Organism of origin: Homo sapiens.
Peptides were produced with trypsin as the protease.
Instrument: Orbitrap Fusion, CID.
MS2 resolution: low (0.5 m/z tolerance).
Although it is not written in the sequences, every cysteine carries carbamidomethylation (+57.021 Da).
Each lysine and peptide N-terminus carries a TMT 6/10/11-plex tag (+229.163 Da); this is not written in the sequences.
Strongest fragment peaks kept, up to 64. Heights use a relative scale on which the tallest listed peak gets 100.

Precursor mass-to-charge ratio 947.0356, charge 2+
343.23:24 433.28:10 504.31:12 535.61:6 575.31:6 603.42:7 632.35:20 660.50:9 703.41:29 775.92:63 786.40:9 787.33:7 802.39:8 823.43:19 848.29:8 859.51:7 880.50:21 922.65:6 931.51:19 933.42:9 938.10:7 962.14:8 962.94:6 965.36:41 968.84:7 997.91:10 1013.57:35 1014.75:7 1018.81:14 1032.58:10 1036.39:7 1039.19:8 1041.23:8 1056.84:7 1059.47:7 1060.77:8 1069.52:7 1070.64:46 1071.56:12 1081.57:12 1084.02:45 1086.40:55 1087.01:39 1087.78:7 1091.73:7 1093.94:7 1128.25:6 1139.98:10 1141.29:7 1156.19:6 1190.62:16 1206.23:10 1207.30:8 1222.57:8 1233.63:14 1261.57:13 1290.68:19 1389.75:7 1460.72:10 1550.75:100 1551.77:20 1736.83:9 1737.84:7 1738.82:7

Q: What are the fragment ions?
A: y_2 +GK 433.28 | y_3 +A 504.31 | y_5 +GA 632.35 | y_6 +A 703.41 | y_7 +V 802.39 | y_8 +G 859.51 | y_10 +PG 1013.57 | y_11 +G 1070.64 | y_12 +Y 1233.63 | y_13 +G 1290.68 | y_15 +PY 1550.75 | y_15++ 775.92 | b_1 +L 343.23 | b_3 +PY 603.42 | b_4 +G 660.50 | b_5 +Y 823.43 | b_6 +G 880.50 | b_9 +PGG 1091.73 | b_10 +V 1190.62 | b_11 +A 1261.57 | b_13 +GA 1389.75 | b_14 +A 1460.72 | p-H2O++ 938.10 | y_10 isotope 1014.75 | y_11 isotope 1071.56 | y_15 isotope 1551.77

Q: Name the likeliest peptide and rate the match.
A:
#1 LPYGYGPGGVAGAAGK 99%

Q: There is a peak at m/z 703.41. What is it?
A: m/z 703.41: y_6, the last 6 residues (AGAAGK), charge 1+.

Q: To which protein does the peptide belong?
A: Elastin (ELN, P15502), residues 226 to 241.

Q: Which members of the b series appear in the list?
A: b1, b3, b4, b5, b6, b9, b10, b11, b13 and b14.